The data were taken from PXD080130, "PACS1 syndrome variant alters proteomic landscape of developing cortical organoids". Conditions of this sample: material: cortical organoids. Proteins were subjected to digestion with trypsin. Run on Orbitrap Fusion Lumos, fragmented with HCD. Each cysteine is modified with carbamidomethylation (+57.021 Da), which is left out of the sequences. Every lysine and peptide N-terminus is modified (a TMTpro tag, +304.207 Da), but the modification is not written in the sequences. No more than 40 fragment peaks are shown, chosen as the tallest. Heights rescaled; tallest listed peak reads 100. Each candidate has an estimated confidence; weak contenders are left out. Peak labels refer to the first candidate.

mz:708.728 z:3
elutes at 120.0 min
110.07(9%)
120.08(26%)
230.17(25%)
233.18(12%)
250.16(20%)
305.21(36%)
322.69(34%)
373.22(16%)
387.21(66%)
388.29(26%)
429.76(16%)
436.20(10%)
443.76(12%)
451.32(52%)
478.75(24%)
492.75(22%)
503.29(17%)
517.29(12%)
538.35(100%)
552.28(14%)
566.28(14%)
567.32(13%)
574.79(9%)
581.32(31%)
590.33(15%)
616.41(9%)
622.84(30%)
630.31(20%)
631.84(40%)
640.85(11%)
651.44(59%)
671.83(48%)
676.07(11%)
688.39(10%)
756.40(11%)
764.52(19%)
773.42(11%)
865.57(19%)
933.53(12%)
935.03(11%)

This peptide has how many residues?
Its length is 12 residues.

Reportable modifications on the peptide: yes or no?
Yes, it bears phosphorylation on S3.

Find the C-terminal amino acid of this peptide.
Lysine, K.

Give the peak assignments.
ion	m/z
imm F	120.08
cleaved tag	305.21
b3-H3PO4 2+	322.69
b4-H3PO4 2+	387.21
b4 2+	436.20
b5-H3PO4 2+	443.76
y1	451.32
b5 2+	492.75
b6-H3PO4 2+	517.29
y2	538.35
b6 2+	566.28
b7-H3PO4 2+	581.32
b7 2+	630.31
b8-H3PO4 2+	631.84
y3	651.44
b8-H2O 2+	671.83
precursor-H3PO4 3+	676.07
b9-H3PO4 2+	688.39
y4	764.52
b4-H3PO4	773.42
y5	865.57

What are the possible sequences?
RNS[Phospho]ELFQTLISK, 99%

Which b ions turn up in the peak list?
b4, b5, b6 and b7.